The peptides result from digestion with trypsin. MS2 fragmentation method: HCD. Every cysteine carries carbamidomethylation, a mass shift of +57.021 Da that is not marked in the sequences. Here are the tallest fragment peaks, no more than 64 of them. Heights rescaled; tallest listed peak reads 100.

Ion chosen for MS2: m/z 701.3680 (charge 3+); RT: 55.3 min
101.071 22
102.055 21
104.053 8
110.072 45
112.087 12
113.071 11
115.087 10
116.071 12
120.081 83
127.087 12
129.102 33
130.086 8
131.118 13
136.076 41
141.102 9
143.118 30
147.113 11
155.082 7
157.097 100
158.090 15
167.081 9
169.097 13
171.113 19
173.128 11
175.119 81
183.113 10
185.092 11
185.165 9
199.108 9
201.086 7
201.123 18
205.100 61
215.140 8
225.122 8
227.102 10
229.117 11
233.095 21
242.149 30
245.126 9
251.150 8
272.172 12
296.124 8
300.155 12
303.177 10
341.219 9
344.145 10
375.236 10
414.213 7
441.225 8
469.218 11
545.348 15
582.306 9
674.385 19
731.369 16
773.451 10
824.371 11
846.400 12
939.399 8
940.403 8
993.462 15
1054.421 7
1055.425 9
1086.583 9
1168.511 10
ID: VAPAYHLYTPSEVEAVISR - strong, 90%
Modified residues: none
Molecular formula: C96H148N24O29
Precursor mass error: -1.1 ppm
Intensity explained: 33%
Backbone bonds with an ion: 7 of 18
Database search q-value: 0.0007
Residues the ladder does not order: V1-A2, P3-T9, P10-E12, A15-V16, I17-S18
Fragment assignments:
102.055  E immonium
110.072  H immonium
112.087  R-NH3 immonium
136.076  Y immonium
143.118  a2
158.090  y1-NH3
171.113  b2
175.119  y1
245.126  y2-NH3
300.155  int(VEA)
375.236  y3
414.213  int(YHL)
469.218  int(PAYH)
545.348  y5
582.306  int(PAYHL)
674.385  y6
773.451  y7
1086.583  y10